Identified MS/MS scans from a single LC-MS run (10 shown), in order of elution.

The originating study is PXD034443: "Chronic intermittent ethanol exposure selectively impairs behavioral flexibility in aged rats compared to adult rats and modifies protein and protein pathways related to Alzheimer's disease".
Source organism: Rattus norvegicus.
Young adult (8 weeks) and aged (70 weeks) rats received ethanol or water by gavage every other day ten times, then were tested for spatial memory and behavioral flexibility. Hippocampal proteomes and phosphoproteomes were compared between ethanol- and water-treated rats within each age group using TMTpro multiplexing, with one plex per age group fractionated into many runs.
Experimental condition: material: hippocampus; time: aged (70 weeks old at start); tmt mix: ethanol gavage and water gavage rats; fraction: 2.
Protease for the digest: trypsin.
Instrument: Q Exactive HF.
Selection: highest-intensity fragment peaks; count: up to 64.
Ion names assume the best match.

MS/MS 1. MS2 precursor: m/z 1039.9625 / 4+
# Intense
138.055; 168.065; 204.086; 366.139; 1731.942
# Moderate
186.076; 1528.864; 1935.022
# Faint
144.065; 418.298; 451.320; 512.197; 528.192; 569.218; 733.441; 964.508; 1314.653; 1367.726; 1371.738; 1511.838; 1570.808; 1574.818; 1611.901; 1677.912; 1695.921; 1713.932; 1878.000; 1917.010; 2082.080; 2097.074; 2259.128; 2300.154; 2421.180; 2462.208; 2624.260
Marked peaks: 138.055 HexNAc fragment, 144.065 HexNAc fragment, 168.065 HexNAc-2H2O, 186.076 HexNAc-H2O, 204.086 HexNAc, 366.139 HexHexNAc, 418.298 b1, 451.320 y1, 512.197 HexHexNAcFuc, 528.192 Hex2HexNAc, 733.441 b4, 964.508 b6, 1528.864 Y0, 1731.942 Y1, 1878.000 Y1+Fuc, 1935.022 Y2, 2097.074 Y3, 2259.128 Y4, 2421.180 Y5
Ranking:
1) (+304.21)-LSVEC(+57.02)ANK(+304.21), glycosylated (about 2628 Da of glycan, composition uncertain) (very likely)

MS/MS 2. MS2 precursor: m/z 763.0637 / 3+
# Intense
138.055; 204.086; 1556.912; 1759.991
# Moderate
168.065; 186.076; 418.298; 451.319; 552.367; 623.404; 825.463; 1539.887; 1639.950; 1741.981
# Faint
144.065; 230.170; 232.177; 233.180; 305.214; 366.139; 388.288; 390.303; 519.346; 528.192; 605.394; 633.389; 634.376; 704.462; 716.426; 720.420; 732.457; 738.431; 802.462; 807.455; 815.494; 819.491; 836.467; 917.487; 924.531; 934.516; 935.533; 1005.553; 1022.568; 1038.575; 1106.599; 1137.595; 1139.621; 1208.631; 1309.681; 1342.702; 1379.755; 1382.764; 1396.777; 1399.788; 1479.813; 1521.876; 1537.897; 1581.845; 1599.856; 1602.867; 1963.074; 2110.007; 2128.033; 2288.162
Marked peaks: 138.055 HexNAc fragment, 144.065 HexNAc fragment, 168.065 HexNAc-2H2O, 186.076 HexNAc-H2O, 204.086 HexNAc, 305.214 whole tag, 366.139 HexHexNAc, 390.303 a1, 418.298 b1, 451.319 y1, 519.346 b2, 528.192 Hex2HexNAc, 552.367 y2, 605.394 a3, 623.404 y3, 633.389 b3, 704.462 a4, 720.420 y4-18, 732.457 b4, 738.431 y4, 802.462 b5-17, 807.455 y5-18, 819.491 b5, 825.463 y5, 917.487 b6-17, 924.531 y6, 934.516 b6, 1005.553 b7, 1038.575 y7, 1106.599 b8, 1139.621 y8, 1556.912 Y0, 1759.991 Y1, 1963.074 Y2
Ranking:
1) (+304.21)-ITN(+730.26)VSDATK(+304.21) (very likely)
Chemical formula: C83[13C]14H165N15[15N]4O42; Calculated mass: 2286.1711 Da; Share of listed intensity explained: 76%

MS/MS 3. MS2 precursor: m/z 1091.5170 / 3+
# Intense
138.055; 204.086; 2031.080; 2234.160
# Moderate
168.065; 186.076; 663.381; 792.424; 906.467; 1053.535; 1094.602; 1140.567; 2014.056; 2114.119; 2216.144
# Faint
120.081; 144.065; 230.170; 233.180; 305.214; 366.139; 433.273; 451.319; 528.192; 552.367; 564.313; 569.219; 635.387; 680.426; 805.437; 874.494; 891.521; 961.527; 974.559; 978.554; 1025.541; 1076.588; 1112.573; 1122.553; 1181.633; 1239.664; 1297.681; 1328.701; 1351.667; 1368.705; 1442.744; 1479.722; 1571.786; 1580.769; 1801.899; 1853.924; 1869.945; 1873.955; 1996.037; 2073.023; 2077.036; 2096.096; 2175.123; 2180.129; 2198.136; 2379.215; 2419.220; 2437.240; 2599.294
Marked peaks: 120.081 imm. F, 138.055 HexNAc fragment, 144.065 HexNAc fragment, 168.065 HexNAc-2H2O, 186.076 HexNAc-H2O, 204.086 HexNAc, 305.214 whole tag, 366.139 HexHexNAc, 433.273 b1, 451.319 y1, 528.192 Hex2HexNAc, 552.367 y2, 564.313 b2, 635.387 a3, 663.381 b3, 680.426 y3, 792.424 b4, 874.494 y5-17, 891.521 y5, 906.467 b5, 961.527 y6-17, 978.554 y6, 1025.541 a6, 1053.535 b6, 1112.573 a7, 1122.553 b7-18, 1140.567 b7, 1239.664 y8, 1351.667 b9, 1368.705 y9, 1479.722 b10, 1580.769 b11, 2031.080 Y0, 2234.160 Y1, 2437.240 Y2, 2599.294 Y3
Ranking:
1) (+304.21)-QMVENFSPNQTK(+304.21) with an N-glycan of about 1241 Da, composition not settled (very likely)

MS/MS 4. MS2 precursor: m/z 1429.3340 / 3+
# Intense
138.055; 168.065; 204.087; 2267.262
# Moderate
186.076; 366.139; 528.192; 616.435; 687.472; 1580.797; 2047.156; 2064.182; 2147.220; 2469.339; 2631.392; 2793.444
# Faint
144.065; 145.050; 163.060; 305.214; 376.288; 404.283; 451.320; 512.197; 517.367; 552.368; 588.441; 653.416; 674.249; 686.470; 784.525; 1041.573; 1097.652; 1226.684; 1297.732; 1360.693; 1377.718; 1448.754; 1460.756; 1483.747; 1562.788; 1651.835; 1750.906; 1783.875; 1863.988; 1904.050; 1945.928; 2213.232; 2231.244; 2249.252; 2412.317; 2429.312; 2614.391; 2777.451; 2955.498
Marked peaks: 138.055 HexNAc fragment, 144.065 HexNAc fragment, 168.065 HexNAc-2H2O, 186.076 HexNAc-H2O, 204.087 HexNAc, 305.214 whole tag, 366.139 HexHexNAc, 376.288 a1, 404.283 b1, 451.320 y1, 512.197 HexHexNAcFuc, 517.367 b2, 528.192 Hex2HexNAc, 552.368 y2, 588.441 a3, 616.435 b3, 653.416 y3, 687.472 b4, 784.525 b5, 1097.652 b8, 1226.684 b9, 1297.732 b10, 1360.693 y10-17, 1377.718 y10, 1448.754 y11, 2064.182 Y0, 2267.262 Y1
Ranking:
1) (+304.21)-VLVAPPSEEANTTK(+304.21), glycosylated (about 2222 Da of glycan, composition uncertain) (very likely)

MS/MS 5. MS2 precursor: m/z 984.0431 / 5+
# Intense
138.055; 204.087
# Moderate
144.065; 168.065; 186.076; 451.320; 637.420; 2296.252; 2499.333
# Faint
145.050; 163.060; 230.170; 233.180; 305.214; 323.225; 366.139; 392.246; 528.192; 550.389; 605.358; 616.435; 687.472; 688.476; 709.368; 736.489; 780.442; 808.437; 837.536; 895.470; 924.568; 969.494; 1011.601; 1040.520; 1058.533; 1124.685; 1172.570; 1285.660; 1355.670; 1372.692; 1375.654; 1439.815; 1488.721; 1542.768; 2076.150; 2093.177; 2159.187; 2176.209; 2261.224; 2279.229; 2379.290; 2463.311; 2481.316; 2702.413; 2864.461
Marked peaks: 138.055 HexNAc fragment, 144.065 HexNAc fragment, 168.065 HexNAc-2H2O, 186.076 HexNAc-H2O, 204.087 HexNAc, 305.214 whole tag, 366.139 HexHexNAc, 392.246 b1, 451.320 y1, 528.192 Hex2HexNAc, 550.389 y2, 605.358 b3, 637.420 y3, 736.489 y4, 837.536 y5, 924.568 y6, 969.494 b6, 1011.601 y7, 1124.685 y8, 2093.177 Y0, 2296.252 Y1, 2499.333 Y2
Ranking:
1) (+304.21)-SNVSYNISSTVSVK(+304.21), glycosylated (about 2823 Da of glycan, composition uncertain) (very likely)

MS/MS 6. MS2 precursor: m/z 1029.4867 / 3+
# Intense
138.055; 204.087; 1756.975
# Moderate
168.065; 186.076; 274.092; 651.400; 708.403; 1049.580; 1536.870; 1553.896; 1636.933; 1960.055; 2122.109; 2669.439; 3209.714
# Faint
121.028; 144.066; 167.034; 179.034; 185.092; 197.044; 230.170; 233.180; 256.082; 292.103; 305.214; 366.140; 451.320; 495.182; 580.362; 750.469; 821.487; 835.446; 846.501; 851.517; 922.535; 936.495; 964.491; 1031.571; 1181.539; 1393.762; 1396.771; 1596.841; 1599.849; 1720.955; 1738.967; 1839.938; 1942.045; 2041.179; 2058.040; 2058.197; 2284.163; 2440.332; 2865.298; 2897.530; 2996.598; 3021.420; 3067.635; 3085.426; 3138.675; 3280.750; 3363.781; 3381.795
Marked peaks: 138.055 HexNAc fragment, 144.066 HexNAc fragment, 168.065 HexNAc-2H2O, 186.076 HexNAc-H2O, 204.087 HexNAc, 274.092 NeuAc-H2O, 292.103 NeuAc, 305.214 whole tag, 366.140 HexHexNAc, 451.320 y1, 708.403 y3, 821.487 y4, 846.501 b6, 922.535 y5, 1553.896 Y0, 1756.975 Y1, 1960.055 Y2, 2122.109 Y3, 2284.163 Y4
Ranking:
1) (+304.21)-GGN(+1532.55)VTLPC(+57.02)K(+304.21) (very likely)
Chemical formula: C114[13C]14H214N18[15N]4O61S; Calculated mass: 3085.4392 Da; Share of listed intensity explained: 64%; Protein: Hyaluronan and proteoglycan link protein 1 (Hapln1, P03994)

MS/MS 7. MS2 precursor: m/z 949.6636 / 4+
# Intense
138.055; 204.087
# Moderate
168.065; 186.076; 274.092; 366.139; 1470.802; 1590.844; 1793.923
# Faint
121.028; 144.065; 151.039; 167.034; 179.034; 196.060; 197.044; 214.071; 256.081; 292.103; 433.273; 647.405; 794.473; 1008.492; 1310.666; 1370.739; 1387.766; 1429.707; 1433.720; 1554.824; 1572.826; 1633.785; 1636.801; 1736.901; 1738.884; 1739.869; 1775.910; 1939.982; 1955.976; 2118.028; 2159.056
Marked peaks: 138.055 HexNAc fragment, 144.065 HexNAc fragment, 168.065 HexNAc-2H2O, 186.076 HexNAc-H2O, 204.087 HexNAc, 274.092 NeuAc-H2O, 292.103 NeuAc, 366.139 HexHexNAc, 433.273 b1, 647.405 b3, 794.473 b4, 1387.766 Y0, 1590.844 Y1, 1793.923 Y2, 1955.976 Y3, 2118.028 Y4
Ranking:
1) (+304.21)-QTLFFNGTR carrying about 2408 Da of N-glycan of unsettled composition (very likely)

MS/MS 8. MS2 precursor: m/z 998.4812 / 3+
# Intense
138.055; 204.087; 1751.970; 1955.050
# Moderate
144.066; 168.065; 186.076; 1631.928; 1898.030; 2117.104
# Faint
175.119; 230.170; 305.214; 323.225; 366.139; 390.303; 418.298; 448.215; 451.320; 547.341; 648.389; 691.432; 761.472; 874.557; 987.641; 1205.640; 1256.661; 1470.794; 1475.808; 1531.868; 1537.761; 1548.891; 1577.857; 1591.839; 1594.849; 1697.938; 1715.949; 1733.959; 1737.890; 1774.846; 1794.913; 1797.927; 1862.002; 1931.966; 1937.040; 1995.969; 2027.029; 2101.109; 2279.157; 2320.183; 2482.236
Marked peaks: 138.055 HexNAc fragment, 144.066 HexNAc fragment, 168.065 HexNAc-2H2O, 175.119 y1, 186.076 HexNAc-H2O, 204.087 HexNAc, 305.214 whole tag, 366.139 HexHexNAc, 390.303 a1, 418.298 b1, 448.215 y4, 547.341 b2, 648.389 b3, 761.472 b4, 874.557 b5, 987.641 b6, 1548.891 Y0, 1751.970 Y1, 1898.030 Y1+Fuc, 1955.050 Y2, 2101.109 Y2+Fuc, 2117.104 Y3, 2279.157 Y4
Ranking:
1) (+304.21)-IETILLN(+1444.53)GTDR (very likely)
Chemical formula: C117[13C]7H210N20[15N]2O61; Calculated mass: 2992.4182 Da; Share of listed intensity explained: 84%; Protein: Prolow-density lipoprotein receptor-related protein 1 (Lrp1, G3V928)

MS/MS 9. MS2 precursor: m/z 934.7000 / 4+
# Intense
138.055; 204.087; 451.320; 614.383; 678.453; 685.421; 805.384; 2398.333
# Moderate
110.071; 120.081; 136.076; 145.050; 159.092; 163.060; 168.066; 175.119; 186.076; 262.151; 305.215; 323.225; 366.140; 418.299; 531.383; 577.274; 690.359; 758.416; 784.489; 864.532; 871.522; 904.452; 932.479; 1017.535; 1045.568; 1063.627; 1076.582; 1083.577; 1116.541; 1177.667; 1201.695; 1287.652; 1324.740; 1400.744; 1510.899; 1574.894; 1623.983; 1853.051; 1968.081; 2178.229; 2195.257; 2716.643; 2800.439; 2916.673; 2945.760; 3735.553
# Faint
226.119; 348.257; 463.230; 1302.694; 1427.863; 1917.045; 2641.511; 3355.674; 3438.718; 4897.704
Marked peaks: 120.081 imm. F, 136.076 imm. Y, 138.055 HexNAc fragment, 159.092 imm. W, 168.066 HexNAc-2H2O, 186.076 HexNAc-H2O, 204.087 HexNAc, 305.215 whole tag, 366.140 HexHexNAc, 418.299 b1, 451.320 y1, 531.383 b2, 614.383 y2, 678.453 b3, 685.421 y3, 784.489 y4, 864.532 b4, 871.522 y5, 1063.627 b6, 1177.667 b7, 1324.740 b8, 2195.257 Y0, 2398.333 Y1
Ranking:
1) (+304.21)-ILFWAQN(+1540.53)FSVAYK(+304.21) (very likely)
Chemical formula: C153[13C]14H257N21[15N]4O69; Calculated mass: 3734.7721 Da; Share of listed intensity explained: 56%; Protein: V-type proton ATPase subunit S1 (Atp6ap1, O54715)

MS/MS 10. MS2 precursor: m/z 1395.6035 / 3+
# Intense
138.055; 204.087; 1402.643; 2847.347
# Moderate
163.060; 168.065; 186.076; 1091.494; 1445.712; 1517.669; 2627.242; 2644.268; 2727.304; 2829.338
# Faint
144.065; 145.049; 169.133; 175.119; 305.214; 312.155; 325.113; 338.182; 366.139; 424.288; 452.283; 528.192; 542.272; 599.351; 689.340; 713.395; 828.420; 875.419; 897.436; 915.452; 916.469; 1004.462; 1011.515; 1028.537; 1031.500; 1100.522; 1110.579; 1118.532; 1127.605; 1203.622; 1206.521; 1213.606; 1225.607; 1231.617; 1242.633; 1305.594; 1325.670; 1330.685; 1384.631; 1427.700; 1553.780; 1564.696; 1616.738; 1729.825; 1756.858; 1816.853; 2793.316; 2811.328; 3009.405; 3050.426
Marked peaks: 138.055 HexNAc fragment, 144.065 HexNAc fragment, 168.065 HexNAc-2H2O, 175.119 y1, 186.076 HexNAc-H2O, 204.087 HexNAc, 305.214 whole tag, 312.155 internal-VDP, 338.182 y2, 366.139 HexHexNAc, 424.288 a1, 452.283 b1, 528.192 Hex2HexNAc, 542.272 y4, 599.351 b2, 689.340 y5, 713.395 b3, 828.420 b4, 875.419 y6, 897.436 b5-18, 915.452 b5, 1004.462 y7, 1011.515 b6-17, 1028.537 b6, 1091.494 y8, 1110.579 b7-17, 1127.605 b7, 1206.521 y9, 1225.607 b8-17, 1242.633 b8, 1305.594 y10, 1384.631 y11-18, 1402.643 y11, 1517.669 y12, 1553.780 b11, 1616.738 y13, 1729.825 y14, 1816.853 y15, 2644.268 Y0, 2847.347 Y1, 3050.426 Y2
Ranking:
1) (+304.21)-FFN(+1540.53)DSIVDPVDSEWFGFYR (very likely)
Chemical formula: C178[13C]7H267N27[15N]2O80; Calculated mass: 4183.7892 Da; Share of listed intensity explained: 77%; Protein: Palmitoyl-protein thioesterase 1 (Ppt1, P45479)